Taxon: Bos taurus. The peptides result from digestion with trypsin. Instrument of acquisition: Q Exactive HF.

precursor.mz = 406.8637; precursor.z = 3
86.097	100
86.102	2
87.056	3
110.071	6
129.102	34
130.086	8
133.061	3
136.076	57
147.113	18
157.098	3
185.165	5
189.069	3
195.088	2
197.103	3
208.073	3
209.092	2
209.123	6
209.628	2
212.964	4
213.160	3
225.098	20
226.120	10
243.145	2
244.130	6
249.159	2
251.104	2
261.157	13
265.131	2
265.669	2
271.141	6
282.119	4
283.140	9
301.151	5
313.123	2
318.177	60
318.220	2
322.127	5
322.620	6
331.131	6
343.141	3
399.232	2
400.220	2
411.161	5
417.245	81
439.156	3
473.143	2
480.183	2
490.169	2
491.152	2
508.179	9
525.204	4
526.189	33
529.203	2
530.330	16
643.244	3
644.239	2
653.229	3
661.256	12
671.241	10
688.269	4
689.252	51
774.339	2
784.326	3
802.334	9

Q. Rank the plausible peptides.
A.
1. SHGQ(+0.98)DYLVGNK [0.99]

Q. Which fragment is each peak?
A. y1 = 147.113, y2 = 261.157, y3 = 318.177, y4 = 417.245, y4++ = 209.123, y5 = 530.330, y5++ = 265.669, b2 = 225.098, b3 = 282.119, b4 = 411.161, b5 = 526.189, b6 = 689.252, b7 = 802.334, y1-H2O = 129.102, y1-NH3 = 130.086, y2-H2O = 243.145, y2-NH3 = 244.130, y3-NH3 = 301.151, y4-H2O = 399.232, y4-NH3 = 400.220, b5-H2O = 508.179, b6-H2O = 671.241, b7-H2O = 784.326, a2 = 197.103, a6 = 661.256, a7 = 774.339, int. VG = 157.098, int. LV-CO = 185.165, int. HG = 195.088, int. LV = 213.160, int. VGN = 271.141, int. HGQ(+0.98)D = 439.156, Imm-L/I = 86.097, Imm-N = 87.056, Imm-H = 110.071, Imm-Y = 136.076

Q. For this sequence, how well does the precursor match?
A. The calculated value is m/z 406.8632, and the resulting error is +1.3 ppm.

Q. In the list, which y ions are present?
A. y1, y2, y3, y4 and y5.

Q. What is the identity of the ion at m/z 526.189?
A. m/z 526.189, ion b5, the first 5 residues (SHGQD), charge 1+.

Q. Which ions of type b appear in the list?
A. b2, b3, b4, b5, b6 and b7.